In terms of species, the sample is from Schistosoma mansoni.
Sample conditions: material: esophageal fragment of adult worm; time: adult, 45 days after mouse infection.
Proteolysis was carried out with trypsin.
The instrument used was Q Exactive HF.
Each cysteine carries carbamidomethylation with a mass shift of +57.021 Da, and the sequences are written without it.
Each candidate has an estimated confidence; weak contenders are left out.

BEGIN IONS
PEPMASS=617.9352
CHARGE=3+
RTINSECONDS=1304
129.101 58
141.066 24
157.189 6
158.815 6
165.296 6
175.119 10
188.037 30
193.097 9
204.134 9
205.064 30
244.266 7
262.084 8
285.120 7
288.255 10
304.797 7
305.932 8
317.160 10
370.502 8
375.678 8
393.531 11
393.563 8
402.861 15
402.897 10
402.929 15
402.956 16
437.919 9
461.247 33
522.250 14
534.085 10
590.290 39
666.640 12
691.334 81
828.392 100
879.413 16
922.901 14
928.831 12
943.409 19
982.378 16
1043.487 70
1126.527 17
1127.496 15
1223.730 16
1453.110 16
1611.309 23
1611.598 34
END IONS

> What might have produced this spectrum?
1. GM[Oxidation]GSLEAM[Oxidation]SQHTESQAR (high, 99%)

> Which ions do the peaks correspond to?
b2-CH4SO (141.066), y1 (175.119), b2 (205.064), b3 (262.084), b4-CH4SO (285.120), y4 (461.247), y9 2+ (522.250), y5 (590.290), y6 (691.334), y7 (828.392), y9 (1043.487), y10-CH4SO (1126.527)